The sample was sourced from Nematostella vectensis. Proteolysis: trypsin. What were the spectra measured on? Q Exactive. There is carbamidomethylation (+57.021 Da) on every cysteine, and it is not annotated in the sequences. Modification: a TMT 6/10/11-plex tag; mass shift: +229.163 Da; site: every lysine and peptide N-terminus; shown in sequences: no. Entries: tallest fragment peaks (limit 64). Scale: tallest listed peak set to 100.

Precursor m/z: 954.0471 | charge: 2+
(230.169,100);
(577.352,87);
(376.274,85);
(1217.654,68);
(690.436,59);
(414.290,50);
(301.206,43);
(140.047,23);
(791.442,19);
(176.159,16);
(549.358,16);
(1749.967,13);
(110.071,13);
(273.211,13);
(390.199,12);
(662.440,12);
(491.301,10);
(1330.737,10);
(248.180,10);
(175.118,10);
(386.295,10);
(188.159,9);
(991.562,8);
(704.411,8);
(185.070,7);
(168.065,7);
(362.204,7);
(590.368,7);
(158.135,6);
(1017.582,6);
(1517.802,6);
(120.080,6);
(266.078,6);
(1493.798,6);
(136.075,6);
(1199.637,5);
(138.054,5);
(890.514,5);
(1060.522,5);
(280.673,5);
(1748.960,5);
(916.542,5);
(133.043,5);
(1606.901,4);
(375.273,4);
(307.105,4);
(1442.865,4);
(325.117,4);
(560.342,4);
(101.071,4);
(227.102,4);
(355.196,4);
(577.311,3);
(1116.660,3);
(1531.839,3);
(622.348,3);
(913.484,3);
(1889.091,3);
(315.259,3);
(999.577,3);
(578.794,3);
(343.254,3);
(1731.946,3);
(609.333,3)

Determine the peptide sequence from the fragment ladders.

The precursor at m/z 954.0471, charge 2+, has a neutral mass of 1906.080 Da.

y fragments, read from the C-terminus, starting with one water and one proton (19.018):
y1 376.274: +357.256 = K(+229.16)
y2 491.301: +115.027 = D
y3 590.368: +99.067 = V
y4 704.411: +114.043 = N
y5 791.442: +87.031 = S
y6 890.514: +99.072 = V
y7 991.562: +101.048 = T
y9 1217.654: +226.092 = tentatively E + P, order unknown
y10 1330.737: +113.083 = L/I
y11 1493.798: +163.061 = Y
Subtracting the last y ion from MH+: 413.29 = tentatively A + L/I, after taking off the terminal +229.16, order unknown

Take a proton (1.007) as the start and read the b series from the N-terminus:
b1 301.206: +300.199 = A with the terminal +229.16
b2 414.290: +113.084 = L/I
b3 577.352: +163.062 = Y
b4 690.436: +113.084 = L/I
b(n) 1017.582: +327.146 = a gap, left open

The steps fix ALYL<gap 226.092>TVSNVDK, where a mass stands for residues that they leave open. Read L as L or I.

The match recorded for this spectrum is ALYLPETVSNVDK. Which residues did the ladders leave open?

226.092 Da is PE, whose residues add up to 226.095.
Total: 1906.082 Da calculated, 1906.080 Da from the precursor.

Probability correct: 0.99
Peaks accounted for: y1 = 376.27, y2 = 491.30, y3 = 590.37, y4 = 704.41, y5 = 791.44, y6 = 890.51, y7 = 991.56, y9 = 1217.65, y9++ = 609.33, y10 = 1330.74, y11 = 1493.80, b1 = 301.21, b2 = 414.29, b3 = 577.35, b4 = 690.44, b7 = 1017.58, y9-H2O = 1199.64, a1 = 273.21, a2 = 386.30, a3 = 549.36, a4 = 662.44, internal PE = 227.10, immonium Y = 136.08, whole tag = 230.17